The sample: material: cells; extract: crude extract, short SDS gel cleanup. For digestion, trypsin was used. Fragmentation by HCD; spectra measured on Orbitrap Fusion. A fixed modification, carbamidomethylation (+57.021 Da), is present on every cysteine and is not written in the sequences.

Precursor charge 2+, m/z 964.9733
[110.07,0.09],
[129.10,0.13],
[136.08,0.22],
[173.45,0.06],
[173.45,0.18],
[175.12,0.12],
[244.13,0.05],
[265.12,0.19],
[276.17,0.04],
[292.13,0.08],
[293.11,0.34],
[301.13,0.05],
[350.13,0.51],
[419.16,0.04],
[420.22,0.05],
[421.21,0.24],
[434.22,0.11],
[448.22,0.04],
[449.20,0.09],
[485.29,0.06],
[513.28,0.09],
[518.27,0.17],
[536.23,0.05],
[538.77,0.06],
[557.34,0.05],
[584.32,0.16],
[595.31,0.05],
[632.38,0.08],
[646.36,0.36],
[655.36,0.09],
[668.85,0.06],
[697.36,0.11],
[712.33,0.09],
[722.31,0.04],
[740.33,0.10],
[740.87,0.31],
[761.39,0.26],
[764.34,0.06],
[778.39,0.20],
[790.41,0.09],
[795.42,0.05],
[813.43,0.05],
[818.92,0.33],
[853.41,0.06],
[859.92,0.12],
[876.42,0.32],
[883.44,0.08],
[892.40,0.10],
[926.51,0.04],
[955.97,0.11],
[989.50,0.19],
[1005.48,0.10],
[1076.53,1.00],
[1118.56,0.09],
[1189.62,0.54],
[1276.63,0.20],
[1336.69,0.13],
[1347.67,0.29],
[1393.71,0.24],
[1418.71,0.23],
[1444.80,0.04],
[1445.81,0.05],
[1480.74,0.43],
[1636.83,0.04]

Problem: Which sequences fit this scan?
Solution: YEGVSGFISIDDKGNATR - 99%

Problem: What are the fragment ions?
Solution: 175.12 is y(1)+; 276.17 is y(2)+; 518.27 is y(5)+; 646.36 is y(6)+; 761.39 is y(7)+; 876.42 is y(8)+; 989.50 is y(9)+; 1076.53 is y(10)+; 538.77 is y(10)++; 1189.62 is y(11)+; 595.31 is y(11)++; 1336.69 is y(12)+; 668.85 is y(12)++; 1393.71 is y(13)+; 697.36 is y(13)++; 1480.74 is y(14)+; 740.87 is y(14)++; 790.41 is y(15)++; 1636.83 is y(16)+; 818.92 is y(16)++; 883.44 is y(17)++; 293.11 is b(2)+; 350.13 is b(3)+; 449.20 is b(4)+; 536.23 is b(5)+; 740.33 is b(7)+; 853.41 is b(8)+; 722.31 is b(7)-H2O+; 265.12 is a(2)+; 421.21 is a(4)+; 712.33 is a(7)+; 955.97 is p-H2O++; 244.13 is internal DK; 292.13 is internal SGF; 136.08 is Y immonium

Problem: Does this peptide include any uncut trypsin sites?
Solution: missed=1; after K13.

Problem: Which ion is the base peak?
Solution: m/z 1076.53 is identified as y(10)+, representing the last 10 residues (SIDDKGNATR), charge 1+.